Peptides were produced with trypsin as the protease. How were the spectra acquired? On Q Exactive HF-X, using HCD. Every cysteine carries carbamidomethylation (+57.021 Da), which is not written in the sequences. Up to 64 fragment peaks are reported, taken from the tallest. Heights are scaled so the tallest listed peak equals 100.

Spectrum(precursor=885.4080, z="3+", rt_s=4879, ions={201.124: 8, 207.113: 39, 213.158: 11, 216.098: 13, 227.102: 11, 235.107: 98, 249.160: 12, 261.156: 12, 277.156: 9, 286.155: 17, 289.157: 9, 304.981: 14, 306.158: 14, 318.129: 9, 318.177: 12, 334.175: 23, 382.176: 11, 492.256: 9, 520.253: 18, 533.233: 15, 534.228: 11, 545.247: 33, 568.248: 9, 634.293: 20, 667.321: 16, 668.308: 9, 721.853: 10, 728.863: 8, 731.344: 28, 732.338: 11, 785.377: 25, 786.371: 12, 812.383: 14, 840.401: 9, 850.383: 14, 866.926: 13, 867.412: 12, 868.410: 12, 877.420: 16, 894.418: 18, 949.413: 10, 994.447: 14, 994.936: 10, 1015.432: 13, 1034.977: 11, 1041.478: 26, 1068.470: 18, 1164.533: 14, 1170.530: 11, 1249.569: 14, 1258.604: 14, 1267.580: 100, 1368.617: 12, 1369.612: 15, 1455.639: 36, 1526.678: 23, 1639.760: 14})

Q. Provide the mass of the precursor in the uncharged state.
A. Using (m/z − 1.00728) × 3, the mass is 2653.202 Da.

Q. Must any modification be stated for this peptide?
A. Yes, the peptide is modified: oxidation on M9.

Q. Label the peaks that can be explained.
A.
ion	m/z
y4	545.247
y6	731.344
y7	894.418
y8	1041.478
y9	1170.530
y10	1267.580
y10²⁺	634.293
y11	1368.617
y12	1455.639
y13	1526.678
y14	1639.760
y18²⁺	994.447
b2	235.107
b3	334.175
b4	520.253
b5	667.321
b8	868.410
b9	1015.432
y10-H2O	1249.569
b8-H2O	850.383
b13-H2O	1369.612
a2	207.113
a4	492.256
a8	840.401
internal PE	227.102
internal VW	286.155

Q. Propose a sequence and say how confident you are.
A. YAVWFGGSM(ox)LASTPEFYSVCHTK, confident, 99%

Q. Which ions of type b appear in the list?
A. b2, b3, b4, b5, b8 and b9.